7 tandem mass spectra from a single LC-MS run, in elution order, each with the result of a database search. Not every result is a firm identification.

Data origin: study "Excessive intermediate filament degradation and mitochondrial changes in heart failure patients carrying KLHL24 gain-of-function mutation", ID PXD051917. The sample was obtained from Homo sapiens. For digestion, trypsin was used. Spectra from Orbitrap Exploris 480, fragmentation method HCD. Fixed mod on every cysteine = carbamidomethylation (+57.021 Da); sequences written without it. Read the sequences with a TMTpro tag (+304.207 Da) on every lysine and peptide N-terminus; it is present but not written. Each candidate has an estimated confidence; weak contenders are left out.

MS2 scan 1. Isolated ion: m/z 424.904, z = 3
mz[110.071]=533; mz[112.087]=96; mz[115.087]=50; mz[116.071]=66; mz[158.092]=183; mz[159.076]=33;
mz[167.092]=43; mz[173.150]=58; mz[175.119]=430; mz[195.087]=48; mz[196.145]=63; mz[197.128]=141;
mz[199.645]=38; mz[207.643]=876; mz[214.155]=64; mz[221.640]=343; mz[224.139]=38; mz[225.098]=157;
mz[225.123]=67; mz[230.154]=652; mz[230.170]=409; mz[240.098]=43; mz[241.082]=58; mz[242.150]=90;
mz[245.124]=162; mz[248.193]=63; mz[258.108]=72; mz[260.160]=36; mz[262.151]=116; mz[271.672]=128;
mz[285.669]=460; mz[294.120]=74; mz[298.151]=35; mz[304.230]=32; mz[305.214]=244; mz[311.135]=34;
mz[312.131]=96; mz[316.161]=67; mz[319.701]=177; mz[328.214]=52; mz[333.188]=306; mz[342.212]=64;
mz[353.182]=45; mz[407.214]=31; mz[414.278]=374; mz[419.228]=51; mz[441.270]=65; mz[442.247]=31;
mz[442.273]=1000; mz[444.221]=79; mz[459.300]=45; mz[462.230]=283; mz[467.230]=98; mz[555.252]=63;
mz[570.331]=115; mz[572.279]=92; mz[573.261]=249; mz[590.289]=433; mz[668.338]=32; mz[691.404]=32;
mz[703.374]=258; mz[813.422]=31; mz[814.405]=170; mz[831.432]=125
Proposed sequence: HQLQEASR
Match confidence: 99%
Calculated mass: 1271.6907 Da | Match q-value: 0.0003 | Protein match: Clustered mitochondria protein homolog (CLUH, O75153) | Organism: Homo sapiens
Ions assigned:
175.119 y_1
262.151 y_2
333.188 y_3
462.230 y_4
590.289 y_5
703.374 y_6
831.432 y_7
442.273 b_1
221.640 b_1^2+
570.331 b_2
285.669 b_2^2+
342.212 b_3^2+
158.092 y_1-NH3
245.124 y_2-NH3
316.161 y_3-NH3
444.221 y_4-H2O
572.279 y_5-H2O
573.261 y_5-NH3
813.422 y_7-H2O
814.405 y_7-NH3
407.214 y_7-H2O^2+
414.278 a_1
419.228 precursor-NH3^3+
159.076 AS internal
214.155 QL-CO internal
240.098 QE-H2O internal
242.150 QL internal
258.108 QE internal
110.071 imm(H)
112.087 imm(R-NH3)
305.214 cleaved tag

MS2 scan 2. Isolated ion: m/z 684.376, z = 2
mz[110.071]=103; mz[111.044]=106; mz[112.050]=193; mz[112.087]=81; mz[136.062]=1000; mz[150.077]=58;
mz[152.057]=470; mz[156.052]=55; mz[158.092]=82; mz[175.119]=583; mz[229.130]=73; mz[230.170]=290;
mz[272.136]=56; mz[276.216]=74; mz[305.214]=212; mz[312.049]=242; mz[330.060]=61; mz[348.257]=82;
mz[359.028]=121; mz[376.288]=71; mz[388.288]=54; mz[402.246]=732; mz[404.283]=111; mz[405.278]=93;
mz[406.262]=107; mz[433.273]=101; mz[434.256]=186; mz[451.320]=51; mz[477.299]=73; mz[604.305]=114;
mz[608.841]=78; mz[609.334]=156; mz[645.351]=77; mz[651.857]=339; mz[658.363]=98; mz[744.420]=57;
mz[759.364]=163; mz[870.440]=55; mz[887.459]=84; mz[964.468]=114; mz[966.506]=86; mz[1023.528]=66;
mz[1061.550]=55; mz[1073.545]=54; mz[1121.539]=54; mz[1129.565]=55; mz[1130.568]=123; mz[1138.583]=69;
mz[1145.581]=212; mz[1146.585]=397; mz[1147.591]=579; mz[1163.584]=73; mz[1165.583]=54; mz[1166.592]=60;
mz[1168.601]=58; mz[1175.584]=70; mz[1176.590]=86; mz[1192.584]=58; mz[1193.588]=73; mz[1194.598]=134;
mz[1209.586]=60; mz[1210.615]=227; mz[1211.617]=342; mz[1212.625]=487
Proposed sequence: VSTTTGDGVAR
Match confidence: 90%
Calculated mass: 1366.7377 Da | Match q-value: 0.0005 | Protein match: DENN domain-containing protein 1A (DENND1A, Q8TEH3) | Organism: Homo sapiens
Ions assigned:
175.119 y_1
402.246 y_4
964.468 y_10
404.283 b_1
966.506 b_7
1023.528 b_8
158.092 y_1-NH3
229.130 y_2-NH3
759.364 y_8-NH3
376.288 a_1
112.087 imm(R-NH3)
305.214 cleaved tag

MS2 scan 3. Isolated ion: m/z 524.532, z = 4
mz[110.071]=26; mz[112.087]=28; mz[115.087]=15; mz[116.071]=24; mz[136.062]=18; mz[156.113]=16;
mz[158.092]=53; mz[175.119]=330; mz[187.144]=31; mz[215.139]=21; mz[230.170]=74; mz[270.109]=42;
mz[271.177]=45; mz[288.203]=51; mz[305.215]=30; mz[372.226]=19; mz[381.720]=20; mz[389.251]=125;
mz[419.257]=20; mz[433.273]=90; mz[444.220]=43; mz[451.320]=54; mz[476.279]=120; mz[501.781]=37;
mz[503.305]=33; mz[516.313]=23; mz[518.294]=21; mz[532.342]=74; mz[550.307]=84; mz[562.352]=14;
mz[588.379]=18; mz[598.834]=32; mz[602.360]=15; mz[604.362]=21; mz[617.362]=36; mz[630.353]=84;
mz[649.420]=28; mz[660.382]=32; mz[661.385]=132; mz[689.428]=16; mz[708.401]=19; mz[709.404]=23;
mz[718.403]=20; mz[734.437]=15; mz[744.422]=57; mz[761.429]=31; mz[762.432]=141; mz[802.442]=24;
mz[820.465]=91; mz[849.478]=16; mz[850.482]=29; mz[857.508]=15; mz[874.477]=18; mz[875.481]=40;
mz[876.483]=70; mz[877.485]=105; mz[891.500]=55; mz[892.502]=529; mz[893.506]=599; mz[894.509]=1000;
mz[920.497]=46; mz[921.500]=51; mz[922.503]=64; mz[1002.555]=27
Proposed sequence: GGGPGPGDPPPSETHK
Match confidence: 90%
Calculated mass: 2094.0991 Da | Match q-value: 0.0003 | Protein match: Ras-related protein R-Ras (RRAS, P10301) | Organism: Homo sapiens
Ions assigned:
451.320 y_1
588.379 y_2
689.428 y_3
1002.555 y_6
501.781 y_6^2+
550.307 y_7^2+
598.834 y_8^2+
419.257 b_2
476.279 b_3
630.353 b_5
602.360 a_5
110.071 imm(H)
305.215 cleaved tag

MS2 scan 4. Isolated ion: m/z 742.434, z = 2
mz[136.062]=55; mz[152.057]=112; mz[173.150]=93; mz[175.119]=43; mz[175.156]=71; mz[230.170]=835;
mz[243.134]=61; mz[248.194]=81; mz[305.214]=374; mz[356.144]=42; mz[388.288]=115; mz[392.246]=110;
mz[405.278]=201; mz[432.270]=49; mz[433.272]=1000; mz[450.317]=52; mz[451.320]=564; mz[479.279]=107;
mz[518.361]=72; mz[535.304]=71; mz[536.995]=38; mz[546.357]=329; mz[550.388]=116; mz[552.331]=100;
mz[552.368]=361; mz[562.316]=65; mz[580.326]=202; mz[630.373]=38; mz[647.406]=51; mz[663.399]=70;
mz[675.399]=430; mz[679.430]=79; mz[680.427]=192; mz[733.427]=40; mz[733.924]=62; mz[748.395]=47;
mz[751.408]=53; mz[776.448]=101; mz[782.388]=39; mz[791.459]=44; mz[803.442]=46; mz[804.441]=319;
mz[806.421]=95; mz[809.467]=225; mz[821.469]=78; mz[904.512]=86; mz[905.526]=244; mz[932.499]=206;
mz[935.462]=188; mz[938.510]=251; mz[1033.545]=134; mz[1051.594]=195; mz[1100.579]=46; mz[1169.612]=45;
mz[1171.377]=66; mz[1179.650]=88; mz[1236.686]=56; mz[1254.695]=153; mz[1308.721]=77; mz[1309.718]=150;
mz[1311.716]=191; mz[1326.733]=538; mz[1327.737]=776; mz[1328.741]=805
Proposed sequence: QIEEQTK
Match confidence: 99%
Calculated mass: 1482.8539 Da | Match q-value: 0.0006 | Protein match: Moesin (MSN, P26038) | Organism: Homo sapiens
Ions assigned:
451.320 y_1
552.368 y_2
680.427 y_3
809.467 y_4
938.510 y_5
1051.594 y_6
433.272 b_1
546.357 b_2
675.399 b_3
804.441 b_4
932.499 b_5
1033.545 b_6
663.399 y_3-NH3
791.459 y_4-H2O
405.278 a_1
518.361 a_2
647.406 a_3
776.448 a_4
733.427 precursor-H2O^2+
733.924 precursor-NH3^2+
243.134 IE internal
305.214 cleaved tag
Probable co-eluting peptide: SSTPEEVK (2+), giving b_2 479.279, y_2 550.388, b_3 580.326, y_3 679.430, b_5 806.421, y_5 905.526, b_6 935.462

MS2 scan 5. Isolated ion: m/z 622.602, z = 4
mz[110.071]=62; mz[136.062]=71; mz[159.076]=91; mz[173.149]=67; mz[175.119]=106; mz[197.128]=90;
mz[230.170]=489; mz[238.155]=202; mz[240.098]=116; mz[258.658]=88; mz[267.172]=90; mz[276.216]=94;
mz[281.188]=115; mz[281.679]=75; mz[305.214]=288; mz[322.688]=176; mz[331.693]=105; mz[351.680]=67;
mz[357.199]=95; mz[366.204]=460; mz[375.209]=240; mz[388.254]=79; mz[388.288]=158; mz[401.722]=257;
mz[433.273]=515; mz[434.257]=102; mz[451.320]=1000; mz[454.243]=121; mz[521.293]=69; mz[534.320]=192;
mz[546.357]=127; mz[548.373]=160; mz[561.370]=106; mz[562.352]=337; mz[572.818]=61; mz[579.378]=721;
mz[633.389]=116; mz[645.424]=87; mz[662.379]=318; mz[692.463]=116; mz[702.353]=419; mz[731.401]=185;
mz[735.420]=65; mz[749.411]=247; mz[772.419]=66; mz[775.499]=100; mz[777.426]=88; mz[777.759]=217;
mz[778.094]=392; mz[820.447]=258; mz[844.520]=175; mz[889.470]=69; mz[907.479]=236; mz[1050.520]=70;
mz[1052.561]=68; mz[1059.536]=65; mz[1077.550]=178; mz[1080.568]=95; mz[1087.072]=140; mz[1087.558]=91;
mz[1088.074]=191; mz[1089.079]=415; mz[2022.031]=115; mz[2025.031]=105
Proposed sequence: ELEKEQEQEREK
Match confidence: 60%
Other candidates: none of these 40%
Ions assigned:
451.320 y_1
434.257 b_1
562.352 y_2-H2O
281.679 y_2-H2O^2+
305.214 cleaved tag

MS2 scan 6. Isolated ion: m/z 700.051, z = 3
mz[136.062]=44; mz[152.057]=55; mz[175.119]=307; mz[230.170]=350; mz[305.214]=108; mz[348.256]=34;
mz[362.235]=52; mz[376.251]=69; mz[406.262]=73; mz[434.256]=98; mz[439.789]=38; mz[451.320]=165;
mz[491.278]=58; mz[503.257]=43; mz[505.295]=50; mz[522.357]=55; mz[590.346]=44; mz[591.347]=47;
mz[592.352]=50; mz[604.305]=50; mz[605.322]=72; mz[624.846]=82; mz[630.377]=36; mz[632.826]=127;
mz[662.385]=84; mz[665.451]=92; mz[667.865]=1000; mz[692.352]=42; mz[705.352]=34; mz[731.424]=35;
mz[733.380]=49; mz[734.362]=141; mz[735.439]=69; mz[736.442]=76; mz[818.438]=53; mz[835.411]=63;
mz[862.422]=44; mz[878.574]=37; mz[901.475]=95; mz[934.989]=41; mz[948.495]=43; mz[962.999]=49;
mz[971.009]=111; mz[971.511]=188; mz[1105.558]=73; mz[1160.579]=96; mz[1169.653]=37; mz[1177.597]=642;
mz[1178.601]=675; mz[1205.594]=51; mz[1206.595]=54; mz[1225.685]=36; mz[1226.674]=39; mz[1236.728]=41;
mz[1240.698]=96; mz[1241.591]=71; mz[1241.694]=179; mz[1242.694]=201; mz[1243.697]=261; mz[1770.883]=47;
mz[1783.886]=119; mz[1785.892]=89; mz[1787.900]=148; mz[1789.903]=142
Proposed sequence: GGGEQETQELASKR
Match confidence: 90%
Calculated mass: 2097.1311 Da | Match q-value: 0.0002 | Protein match: Transcriptional regulator protein Pur-beta (PURB, Q96QR8) | Organism: Homo sapiens
Ions assigned:
175.119 y_1
878.574 y_5
439.789 y_5^2+
1236.728 y_8
362.235 b_1
605.322 b_4
733.380 b_5
862.422 b_6
305.214 cleaved tag
Probable co-eluting peptide: EM[+15.9949]LTTQAER (2+), giving y_4 503.257, y_5 604.305, y_6 705.352, y_7 818.438

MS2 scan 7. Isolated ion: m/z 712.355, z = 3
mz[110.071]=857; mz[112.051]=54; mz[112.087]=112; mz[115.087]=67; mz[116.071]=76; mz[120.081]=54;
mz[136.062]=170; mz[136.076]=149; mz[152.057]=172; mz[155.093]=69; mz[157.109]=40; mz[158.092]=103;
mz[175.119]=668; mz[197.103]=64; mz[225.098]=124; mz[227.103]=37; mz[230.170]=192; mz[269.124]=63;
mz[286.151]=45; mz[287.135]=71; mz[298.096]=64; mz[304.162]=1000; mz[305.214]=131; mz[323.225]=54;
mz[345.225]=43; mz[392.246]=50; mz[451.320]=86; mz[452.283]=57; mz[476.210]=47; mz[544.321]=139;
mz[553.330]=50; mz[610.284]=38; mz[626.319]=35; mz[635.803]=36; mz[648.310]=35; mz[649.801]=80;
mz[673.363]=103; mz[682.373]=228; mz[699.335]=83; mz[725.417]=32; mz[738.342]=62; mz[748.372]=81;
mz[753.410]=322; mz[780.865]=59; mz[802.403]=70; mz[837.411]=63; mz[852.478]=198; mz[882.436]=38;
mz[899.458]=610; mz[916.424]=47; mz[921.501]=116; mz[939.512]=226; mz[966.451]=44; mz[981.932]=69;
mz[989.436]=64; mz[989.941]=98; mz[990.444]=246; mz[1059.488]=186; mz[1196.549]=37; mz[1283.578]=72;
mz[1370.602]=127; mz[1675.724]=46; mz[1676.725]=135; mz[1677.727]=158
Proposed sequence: FTEAVSHCPEEGQLAR
Match confidence: 99%
Calculated mass: 2134.0438 Da | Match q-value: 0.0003 | Protein match: Rho GTPase-activating protein 31 (ARHGAP31, Q2M1Z3) | Organism: Homo sapiens
Ions assigned:
175.119 y_1
544.321 y_5
673.363 y_6
802.403 y_7
899.458 y_8
1059.488 y_9
1196.549 y_10
1283.578 y_11
452.283 b_1
553.330 b_2
682.373 b_3
753.410 b_4
852.478 b_5
939.512 b_6
157.109 y_1-H2O
158.092 y_1-NH3
882.436 y_8-NH3
921.501 b_6-H2O
725.417 a_4
197.103 SH-CO internal
225.098 SH internal
227.103 PE internal
298.096 HC internal
110.071 imm(H)
112.087 imm(R-NH3)
120.081 imm(F)
305.214 cleaved tag
Probable co-eluting peptide: SGCRPFCEVYVGDER (3+), giving y_2 304.162, y_4 476.210, y_6 738.342, y_7 837.411, y_8 966.451, y_11 1370.602